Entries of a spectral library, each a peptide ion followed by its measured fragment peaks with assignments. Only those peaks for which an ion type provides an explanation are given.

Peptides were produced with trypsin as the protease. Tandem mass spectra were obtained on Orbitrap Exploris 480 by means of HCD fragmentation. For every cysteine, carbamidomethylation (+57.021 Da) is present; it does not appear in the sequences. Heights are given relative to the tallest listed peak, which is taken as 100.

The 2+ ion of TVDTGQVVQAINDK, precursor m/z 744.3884
101.071 [8] Q immonium, 129.102 [7] y(1)-H2O,
147.113 [6] y(1), 157.133 [5] internal AI-CO,
173.129 [100] a(2), 185.128 [8] internal AI,
189.087 [4] internal DT-CO, 201.123 [34] b(2),
217.082 [12] internal DT, 262.139 [6] y(2),
287.135 [5] internal TGQ, 316.150 [17] b(3),
376.182 [24] y(3), 402.161 [7] internal DTGQ,
417.198 [5] b(4), 489.266 [13] y(4),
560.304 [20] y(5), 584.268 [7] b(6)-H2O,
602.278 [5] b(6), 671.336 [9] y(6)-NH3,
683.335 [6] b(7)-H2O, 688.362 [22] y(6),
701.346 [5] b(7), 787.431 [43] y(7),
886.499 [29] y(8), 997.533 [4] y(9)-NH3,
1014.556 [10] y(9), 1071.579 [25] y(10),
1172.626 [16] y(11), 1269.646 [4] y(12)-H2O,
1270.632 [6] y(12)-NH3, 1287.654 [42] y(12)
Reliability: 99%

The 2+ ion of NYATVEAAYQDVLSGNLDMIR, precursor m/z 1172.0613
136.076 [46] Y immonium, 175.119 [93] y(1),
250.119 [62] a(2), 278.114 [100] b(2),
343.162 [71] internal QDV, 349.150 [50] b(3),
432.189 [67] b(4)-H2O, 531.255 [51] b(5)-H2O,
818.421 [57] y(7), 905.453 [98] y(8),
1018.536 [89] y(9), 1232.632 [72] y(11),
1360.684 [66] y(12), 1523.759 [100] y(13),
1594.791 [58] y(14)
Reliability: 90%

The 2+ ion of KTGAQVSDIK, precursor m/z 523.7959
101.071 [7] Q immonium, 101.107 [5] a(1),
129.102 [100] y(1)-H2O, 130.086 [15] y(1)-NH3,
147.113 [47] y(1), 230.150 [5] b(2),
260.197 [60] y(2), 462.259 [6] y(4),
514.792 [9] prec-H2O++, 515.285 [16] prec-NH3++,
561.326 [5] y(5), 769.385 [6] b(8)-H2O,
770.370 [8] b(8)-NH3, 787.394 [59] b(8),
817.442 [32] y(8), 900.479 [16] b(9),
918.490 [45] y(9)
Reliability: 99%